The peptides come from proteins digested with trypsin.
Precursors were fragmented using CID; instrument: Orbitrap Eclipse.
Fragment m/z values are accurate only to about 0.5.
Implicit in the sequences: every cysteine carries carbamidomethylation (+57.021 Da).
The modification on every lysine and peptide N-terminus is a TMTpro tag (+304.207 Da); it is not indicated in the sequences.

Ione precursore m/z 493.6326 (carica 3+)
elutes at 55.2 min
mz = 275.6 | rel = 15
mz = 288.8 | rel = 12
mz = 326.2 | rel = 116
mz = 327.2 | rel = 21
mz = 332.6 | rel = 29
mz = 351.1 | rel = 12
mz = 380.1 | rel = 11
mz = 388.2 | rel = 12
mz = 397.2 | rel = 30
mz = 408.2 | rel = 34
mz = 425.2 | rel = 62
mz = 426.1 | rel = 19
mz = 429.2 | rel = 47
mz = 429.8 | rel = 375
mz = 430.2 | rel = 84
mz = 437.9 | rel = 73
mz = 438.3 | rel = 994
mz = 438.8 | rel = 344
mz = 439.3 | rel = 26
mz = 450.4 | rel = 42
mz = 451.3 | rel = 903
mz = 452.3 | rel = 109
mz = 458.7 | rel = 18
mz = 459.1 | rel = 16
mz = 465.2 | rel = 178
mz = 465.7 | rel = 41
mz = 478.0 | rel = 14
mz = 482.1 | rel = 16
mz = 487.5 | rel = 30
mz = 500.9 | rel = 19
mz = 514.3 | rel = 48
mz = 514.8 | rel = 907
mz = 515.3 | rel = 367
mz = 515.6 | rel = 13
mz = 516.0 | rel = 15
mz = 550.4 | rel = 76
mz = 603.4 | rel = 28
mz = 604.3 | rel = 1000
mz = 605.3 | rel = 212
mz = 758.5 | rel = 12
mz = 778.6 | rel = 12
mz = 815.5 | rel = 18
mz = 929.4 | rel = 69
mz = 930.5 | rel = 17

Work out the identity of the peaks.
451.3 y1 | 550.4 y2 | 332.6 y3^2 | 438.3 y6^2 | 604.3 b3 | 408.2 b6^2 | 929.4 b7 | 465.2 b7^2 | 514.8 b8^2 | 430.2 y6-NH3^2 | 452.3 y1 isotope | 605.3 b3 isotope | 930.5 b7 isotope

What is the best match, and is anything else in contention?
DAIPGGNVK - 99%

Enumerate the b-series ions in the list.
b3, b6, b7 and b8.